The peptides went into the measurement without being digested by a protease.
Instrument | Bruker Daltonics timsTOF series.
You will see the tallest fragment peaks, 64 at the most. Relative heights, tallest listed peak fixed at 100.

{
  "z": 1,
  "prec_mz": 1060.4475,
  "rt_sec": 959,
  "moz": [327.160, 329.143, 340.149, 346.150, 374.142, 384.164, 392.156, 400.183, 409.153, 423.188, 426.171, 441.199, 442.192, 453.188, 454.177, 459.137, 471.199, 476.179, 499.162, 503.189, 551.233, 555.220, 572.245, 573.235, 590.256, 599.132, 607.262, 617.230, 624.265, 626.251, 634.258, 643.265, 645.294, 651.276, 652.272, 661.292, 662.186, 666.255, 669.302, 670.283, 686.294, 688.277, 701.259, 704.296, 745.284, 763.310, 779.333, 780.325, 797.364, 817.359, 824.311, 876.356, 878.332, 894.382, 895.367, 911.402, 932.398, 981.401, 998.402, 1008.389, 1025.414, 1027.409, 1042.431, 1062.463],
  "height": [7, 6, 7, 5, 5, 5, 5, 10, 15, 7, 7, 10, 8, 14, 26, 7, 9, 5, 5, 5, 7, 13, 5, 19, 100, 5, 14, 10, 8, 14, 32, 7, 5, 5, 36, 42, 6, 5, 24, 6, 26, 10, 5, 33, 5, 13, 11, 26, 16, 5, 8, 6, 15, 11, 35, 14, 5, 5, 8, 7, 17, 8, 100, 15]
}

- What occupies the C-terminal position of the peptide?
  Methionine, M.

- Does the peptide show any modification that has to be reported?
  No reportable modification.

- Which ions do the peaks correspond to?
  m/z 1042.43: p-H2O
m/z 590.26: y5
m/z 652.27: b6-NH3
m/z 704.30: y6
m/z 780.33: b7-NH3
m/z 686.29: y6-H2O
m/z 454.18: b4-NH3
m/z 669.30: b6
m/z 573.24: y5-NH3
m/z 797.36: b7
m/z 453.19: b4-H2O
m/z 911.40: b8
m/z 894.38: b8-NH3
m/z 779.33: b7-H2O
m/z 471.20: b4
m/z 327.16: int. PTQ
m/z 551.23: b5-NH3
m/z 572.25: y5-H2O
m/z 651.28: b6-H2O
m/z 374.14: y3-H2O
m/z 476.18: y4-NH3
m/z 932.40: y8
m/z 392.16: y3

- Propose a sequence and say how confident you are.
  QPMNPTQNM
Conf.: 0.99
Alternative assignments: none close

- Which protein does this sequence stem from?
  Caprin-1 (CAPRIN1, Q14444), residues 393 to 401.

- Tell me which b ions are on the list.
  b4, b6, b7 and b8.

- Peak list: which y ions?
  y3, y5, y6 and y8.

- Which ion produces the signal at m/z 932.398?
  m/z 932.398 represents y8, namely the last 8 residues (PMNPTQNM), charge 1+.